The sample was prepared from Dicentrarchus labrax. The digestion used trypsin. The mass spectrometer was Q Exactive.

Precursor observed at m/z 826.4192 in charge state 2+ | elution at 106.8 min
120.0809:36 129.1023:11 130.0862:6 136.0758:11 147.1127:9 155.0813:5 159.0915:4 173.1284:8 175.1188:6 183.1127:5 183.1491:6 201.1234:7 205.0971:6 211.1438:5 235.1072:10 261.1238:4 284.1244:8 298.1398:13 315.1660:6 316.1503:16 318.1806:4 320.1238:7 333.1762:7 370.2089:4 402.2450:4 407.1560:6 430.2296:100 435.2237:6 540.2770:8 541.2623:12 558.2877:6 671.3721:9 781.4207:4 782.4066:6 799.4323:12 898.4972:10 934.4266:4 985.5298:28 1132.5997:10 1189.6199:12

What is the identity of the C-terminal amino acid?
Lysine [K].

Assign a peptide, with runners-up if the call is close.
LSDFGFSVQLQPGEK
Estimated confidence: 0.99

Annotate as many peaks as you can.
F immonium = 120.0809 | y1-H2O = 129.1023 | y1-NH3 = 130.0862 | y1 = 147.1127 | int. PG = 155.0813 | a2 = 173.1284 | b2-H2O = 183.1127 | b2 = 201.1234 | int. FG = 205.0971 | int. FS = 235.1072 | int. PGE = 284.1244 | b3-H2O = 298.1398 | y3-H2O = 315.1660 | b3 = 316.1503 | int. DFG = 320.1238 | y3 = 333.1762 | int. QLQ = 370.2089 | int. SDFG = 407.1560 | y4 = 430.2296 | y5-H2O = 540.2770 | y5-NH3 = 541.2623 | y5 = 558.2877 | y6 = 671.3721 | y7-H2O = 781.4207 | y7-NH3 = 782.4066 | y7 = 799.4323 | y8 = 898.4972 | y9 = 985.5298 | y10 = 1132.5997 | y11 = 1189.6199

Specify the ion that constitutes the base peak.
m/z 430.2296: y4, the last 4 residues (PGEK), charge 1+.

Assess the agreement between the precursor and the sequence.
The error is -0.9 ppm relative to the theoretical m/z of 826.4199.